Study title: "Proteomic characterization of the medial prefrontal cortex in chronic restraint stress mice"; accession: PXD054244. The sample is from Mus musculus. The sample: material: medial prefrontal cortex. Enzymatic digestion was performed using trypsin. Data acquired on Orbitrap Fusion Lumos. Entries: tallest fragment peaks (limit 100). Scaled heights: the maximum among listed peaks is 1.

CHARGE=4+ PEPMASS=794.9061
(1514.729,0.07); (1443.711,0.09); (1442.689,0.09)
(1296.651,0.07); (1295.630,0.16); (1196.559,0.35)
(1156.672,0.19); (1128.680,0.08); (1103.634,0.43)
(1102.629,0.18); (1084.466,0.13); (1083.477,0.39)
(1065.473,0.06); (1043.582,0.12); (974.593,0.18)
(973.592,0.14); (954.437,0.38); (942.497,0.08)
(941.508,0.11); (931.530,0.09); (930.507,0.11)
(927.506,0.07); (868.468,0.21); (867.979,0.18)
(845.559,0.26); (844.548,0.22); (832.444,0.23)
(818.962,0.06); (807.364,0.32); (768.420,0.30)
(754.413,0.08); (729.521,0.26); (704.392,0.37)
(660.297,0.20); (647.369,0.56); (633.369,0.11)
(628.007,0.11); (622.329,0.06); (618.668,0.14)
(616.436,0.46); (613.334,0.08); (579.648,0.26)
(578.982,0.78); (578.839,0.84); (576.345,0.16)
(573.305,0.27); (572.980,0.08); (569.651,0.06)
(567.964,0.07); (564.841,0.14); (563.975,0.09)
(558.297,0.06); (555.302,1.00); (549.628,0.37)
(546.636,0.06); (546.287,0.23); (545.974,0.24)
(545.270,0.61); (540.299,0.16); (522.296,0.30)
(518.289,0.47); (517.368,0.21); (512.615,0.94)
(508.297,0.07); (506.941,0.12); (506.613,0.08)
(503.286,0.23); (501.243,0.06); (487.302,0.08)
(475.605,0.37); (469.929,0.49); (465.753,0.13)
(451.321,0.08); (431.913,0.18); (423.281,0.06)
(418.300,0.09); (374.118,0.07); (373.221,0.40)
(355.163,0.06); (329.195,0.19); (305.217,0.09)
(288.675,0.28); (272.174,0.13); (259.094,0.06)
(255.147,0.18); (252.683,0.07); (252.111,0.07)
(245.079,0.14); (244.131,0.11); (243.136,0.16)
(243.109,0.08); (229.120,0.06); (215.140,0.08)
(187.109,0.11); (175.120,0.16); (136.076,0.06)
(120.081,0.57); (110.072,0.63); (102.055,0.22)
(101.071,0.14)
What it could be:
1. [+304.2071]-RDPQELLHNQQAFVIEFFDGDTPR, 90%
Error: -1.8 ppm; Bond coverage: 19 of 23; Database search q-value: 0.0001; Organism: Mus musculus
Ions assigned:
mz,ion
101.071,Q immonium
102.055,E immonium
110.072,H immonium
120.081,F immonium
175.120,y1
215.140,internal-EL-CO
243.109,internal-NQ
243.136,internal-EL
252.111,internal-HN
255.147,y2-NH3
272.174,y2
288.675,b2^2+
305.217,whole tag
355.163,internal-PQE
373.221,y3
431.913,b8^3+
465.753,b5^2+
469.929,b9^3+
512.615,b10^3+
522.296,b6^2+
545.270,y5
555.302,b11^3+
576.345,b2
578.839,b7^2+
578.982,b12^3+
628.007,b13^3+
647.369,b8^2+
660.297,y6
704.392,b9^2+
768.420,b10^2+
807.364,y7
832.444,b11^2+
930.507,b5
941.508,b13^2+
954.437,y8
1043.582,b6
1065.473,y9-H2O
1083.477,y9
1128.680,a7
1156.672,b7
1196.559,y10
1295.630,y11
1442.689,y12